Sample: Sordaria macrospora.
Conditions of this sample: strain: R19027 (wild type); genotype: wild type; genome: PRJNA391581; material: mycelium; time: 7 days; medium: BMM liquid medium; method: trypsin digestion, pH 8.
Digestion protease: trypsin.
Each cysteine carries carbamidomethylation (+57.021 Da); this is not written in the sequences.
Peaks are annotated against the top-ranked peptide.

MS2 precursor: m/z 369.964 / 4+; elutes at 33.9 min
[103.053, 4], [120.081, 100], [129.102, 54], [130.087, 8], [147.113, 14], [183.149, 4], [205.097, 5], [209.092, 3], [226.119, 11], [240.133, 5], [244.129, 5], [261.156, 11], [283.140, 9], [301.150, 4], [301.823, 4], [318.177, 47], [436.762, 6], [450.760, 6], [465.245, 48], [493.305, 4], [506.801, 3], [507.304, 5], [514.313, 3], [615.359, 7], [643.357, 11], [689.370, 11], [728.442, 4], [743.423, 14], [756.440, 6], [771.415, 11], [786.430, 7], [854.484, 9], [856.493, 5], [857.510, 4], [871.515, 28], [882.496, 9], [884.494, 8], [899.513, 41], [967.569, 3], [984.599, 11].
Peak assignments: 147.113 y1 +K, 261.156 y2 +N, 318.177 y3 +G, 465.245 y4 +F, 689.370 b5, 786.430 b6 +P, 899.513 b7 +L, 506.801 b8 2+ +L, 129.102 y1-H2O, 130.087 y1-NH3, 244.129 y2-NH3, 301.150 y3-NH3, 240.133 b2-NH3, 871.515 a7, 205.097 FG internal, 514.313 FRPL internal, 120.081 immonium F
Shortlist:
#1 KQEFRPLLFGNK | 0.99
Mods: none | Elemental formula: C69H109N19O17 | Calculated mass: 1475.8249 Da | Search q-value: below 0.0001 | From protein: xanthine dehydrogenase (SMACR_04084, A0A8S8ZLZ7) | Neutral mass: 1475.827 Da